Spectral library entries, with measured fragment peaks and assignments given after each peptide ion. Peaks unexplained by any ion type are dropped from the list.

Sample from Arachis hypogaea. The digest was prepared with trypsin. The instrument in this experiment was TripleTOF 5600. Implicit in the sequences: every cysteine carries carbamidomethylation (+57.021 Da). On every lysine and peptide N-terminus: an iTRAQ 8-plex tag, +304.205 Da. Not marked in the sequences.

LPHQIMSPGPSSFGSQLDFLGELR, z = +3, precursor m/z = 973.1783
110.070 26 "imm(H)"
175.117 54 "y1"
288.204 46 "y2"
418.302 100 "b1"
474.261 38 "y4"
587.353 22 "y5"
652.415 18 "b3"
734.423 89 "y6"
780.472 27 "b4"
849.446 35 "y7"
893.545 21 "b5"
903.964 26 "y17 2+"
1090.582 20 "y9"
1093.607 37 "b7-H2O"
1111.609 27 "b7"
1177.626 20 "y10"
1234.657 63 "y11"
Estimated probability: 0.99

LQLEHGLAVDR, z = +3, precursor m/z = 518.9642
110.071 100 "imm(H)"
158.091 13 "y1-NH3"
175.120 69 "y1"
242.151 21 "int GLA"
273.119 30 "y2-NH3"
308.174 10 "int HGL"
390.295 9 "a1"
460.255 26 "y4"
463.278 13 "b5 2+"
573.332 21 "y5"
613.338 10 "y6-NH3"
630.364 89 "y6"
659.438 13 "b3"
767.410 14 "y7"
788.489 24 "b4"
896.448 15 "y8"
Estimated probability: 0.99